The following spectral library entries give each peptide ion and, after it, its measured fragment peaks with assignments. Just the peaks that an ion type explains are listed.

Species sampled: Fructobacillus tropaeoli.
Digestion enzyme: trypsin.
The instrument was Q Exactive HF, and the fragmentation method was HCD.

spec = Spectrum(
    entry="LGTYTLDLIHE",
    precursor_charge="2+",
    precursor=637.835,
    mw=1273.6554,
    ms2=[(74.061, 0.210, "immonium T"), (84.045, 0.067, "immonium E-H2O"), (86.097, 1.000, "immonium L/I"), (88.040, 0.025, "immonium D"), (102.056, 0.025, "immonium E"), (110.072, 0.380, "immonium H"), (136.076, 0.251, "immonium Y"), (143.118, 0.055, "a2"), (159.077, 0.051, "int(GT)"), (171.113, 0.154, "b2"), (197.129, 0.027, "int(TL-H2O)"), (201.123, 0.027, "int(LD-CO)"), (215.139, 0.031, "int(TL)"), (229.118, 0.026, "int(LD)"), (237.123, 0.199, "int(TY-CO)"), (247.108, 0.039, "int(TY-H2O)"), (251.148, 0.032, "int(IH)"), (254.151, 0.073, "b3-H2O"), (265.118, 0.058, "int(TY)"), (267.108, 0.043, "y2-H2O"), (272.159, 0.113, "b3"), (285.119, 0.589, "y2"), (330.166, 0.045, "int(TLD)"), (342.202, 0.032, "int(LDL)"), (398.203, 0.064, "y3"), (443.249, 0.028, "int(TLDL)"), (511.288, 0.047, "y4"), (626.311, 0.038, "y5"), (739.396, 0.029, "y6"), (746.363, 0.024, "b7-H2O")]
)
Conf.: 99%

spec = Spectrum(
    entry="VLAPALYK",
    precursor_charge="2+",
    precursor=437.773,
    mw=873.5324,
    ms2=[(70.066, 0.151, "immonium P"), (72.081, 1.000, "immonium V"), (84.081, 0.061, "immonium K-NH3"), (86.097, 0.840, "immonium L/I"), (129.102, 0.077, "y1-H2O"), (130.087, 0.036, "y1-NH3"), (136.076, 0.083, "immonium Y"), (141.102, 0.053, "int(AP-CO)"), (147.113, 0.087, "y1"), (157.133, 0.034, "int(LA-CO)"), (169.097, 0.130, "int(AP)"), (185.129, 0.027, "int(LA)"), (185.165, 0.617, "a2"), (213.160, 0.333, "b2"), (240.134, 0.096, "int(APA)"), (282.181, 0.138, "int(LAP)"), (284.199, 0.020, "b3"), (292.168, 0.020, "y2-H2O"), (296.182, 0.018, "y5^2"), (310.176, 0.143, "y2"), (353.218, 0.089, "int(LAPA)"), (423.259, 0.083, "y3"), (445.244, 0.042, "int(PALY)"), (494.297, 0.041, "y4"), (591.350, 0.171, "y5"), (662.386, 0.144, "y6")]
)
Conf.: 99%

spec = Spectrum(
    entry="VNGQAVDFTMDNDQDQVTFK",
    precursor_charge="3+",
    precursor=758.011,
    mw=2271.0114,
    ms2=[(72.081, 1.000, "immonium V"), (74.061, 0.386, "y1^2"), (84.045, 0.089, "immonium Q-NH3"), (84.081, 0.140, "immonium K-NH3"), (87.056, 0.105, "immonium N"), (88.040, 0.155, "immonium D"), (101.071, 0.200, "immonium Q"), (104.053, 0.708, "immonium M"), (120.081, 0.503, "immonium F"), (129.103, 0.198, "y1-H2O"), (130.086, 0.187, "y1-NH3"), (143.118, 0.040, "int(AV-CO)"), (147.113, 0.444, "y1"), (171.112, 0.050, "int(AV)"), (172.072, 0.029, "int(NG)"), (173.129, 0.093, "int(VT-CO)"), (186.087, 0.092, "int(GQ)"), (186.124, 0.052, "a2"), (197.092, 0.060, "b2-NH3"), (201.123, 0.245, "int(VT)"), (205.100, 0.090, "int(TM-CO)"), (214.119, 0.208, "b2"), (221.129, 0.111, "int(FT-CO)"), (230.077, 0.071, "int(DN)"), (231.113, 0.031, "int(FT-H2O)"), (233.096, 0.044, "int(TM)"), (235.107, 0.116, "int(DF-CO)"), (244.093, 0.114, "int(DQ)"), (247.075, 0.065, "int(MD)"), (249.123, 0.060, "int(FT)"), (257.125, 0.126, "int(GQA)"), (263.103, 0.070, "int(DF)"), (271.140, 0.094, "b3"), (276.171, 0.031, "y2-H2O"), (286.140, 0.065, "int(AVD)"), (294.181, 0.272, "y2"), (300.130, 0.133, "int(NGQ)"), (345.104, 0.031, "int(DND)"), (346.140, 0.097, "int(DFT-H2O)"), (348.125, 0.058, "int(TMD)"), (356.192, 0.026, "int(GQAV)"), (364.153, 0.088, "int(DFT)"), (371.167, 0.143, "int(NGQA)"), (381.189, 0.035, "b4-H2O"), (382.172, 0.056, "b4-NH3"), (395.227, 0.523, "y3"), (399.200, 0.067, "b4"), (452.230, 0.028, "b5-H2O"), (453.206, 0.143, "b5-NH3"), (470.236, 0.121, "b5"), (494.291, 0.128, "y4"), (552.278, 0.078, "b6-NH3"), (569.310, 0.033, "b6"), (605.329, 0.035, "y5-NH3"), (622.354, 0.074, "y5"), (666.315, 0.040, "b7-H2O"), (684.333, 0.045, "b7"), (737.380, 0.070, "y6")]
)
Conf.: 99%